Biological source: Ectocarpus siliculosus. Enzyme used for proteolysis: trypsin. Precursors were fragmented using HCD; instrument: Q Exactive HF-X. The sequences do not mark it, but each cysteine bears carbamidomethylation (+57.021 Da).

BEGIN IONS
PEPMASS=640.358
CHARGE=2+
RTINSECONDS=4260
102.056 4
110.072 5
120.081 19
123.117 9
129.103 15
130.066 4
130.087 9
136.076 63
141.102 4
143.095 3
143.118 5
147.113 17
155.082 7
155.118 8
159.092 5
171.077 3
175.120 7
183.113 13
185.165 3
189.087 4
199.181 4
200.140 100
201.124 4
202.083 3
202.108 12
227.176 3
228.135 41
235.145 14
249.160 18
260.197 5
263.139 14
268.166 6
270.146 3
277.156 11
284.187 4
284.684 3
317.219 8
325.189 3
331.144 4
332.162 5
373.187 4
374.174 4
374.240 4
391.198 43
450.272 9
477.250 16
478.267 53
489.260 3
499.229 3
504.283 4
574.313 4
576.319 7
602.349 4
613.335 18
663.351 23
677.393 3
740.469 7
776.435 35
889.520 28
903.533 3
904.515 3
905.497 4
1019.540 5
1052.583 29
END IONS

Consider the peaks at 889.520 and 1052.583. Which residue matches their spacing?
The spacing comes out at 163.063. That corresponds to tyrosine (Y), residue mass 163.063.

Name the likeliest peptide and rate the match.
  NLYIISVCGIK: confident

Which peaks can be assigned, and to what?
- 147.113: y1 +K
- 260.197: y2 +I
- 317.219: y3 +G
- 477.250: y4 +C
- 576.319: y5 +V
- 663.351: y6 +S
- 776.435: y7 +I
- 889.520: y8 +I
- 1052.583: y9 +Y
- 228.135: b2 +NL
- 391.198: b3 +Y
- 504.283: b4 +I
- 129.103: y1-H2O
- 130.087: y1-NH3
- 373.187: b3-H2O
- 374.174: b3-NH3
- 200.140: a2
- 183.113: internal IS-H2O
- 199.181: internal II-CO
- 201.124: internal IS
- 227.176: internal II
- 249.160: internal LY-CO
- 277.156: internal LY
- 331.144: internal CGI
- 136.076: Y immonium

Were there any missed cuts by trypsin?
Missed sites: 0.

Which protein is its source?
60S ribosomal protein L23 (Esi_0174_0048, D8LGN4), residues 36 to 46.

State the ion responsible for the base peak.
The annotation at m/z 200.140 is a2, which stands for the first 2 residues (NL), charge 1+, minus CO.

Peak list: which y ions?
y1, y2, y3, y4, y5, y6, y7, y8 and y9.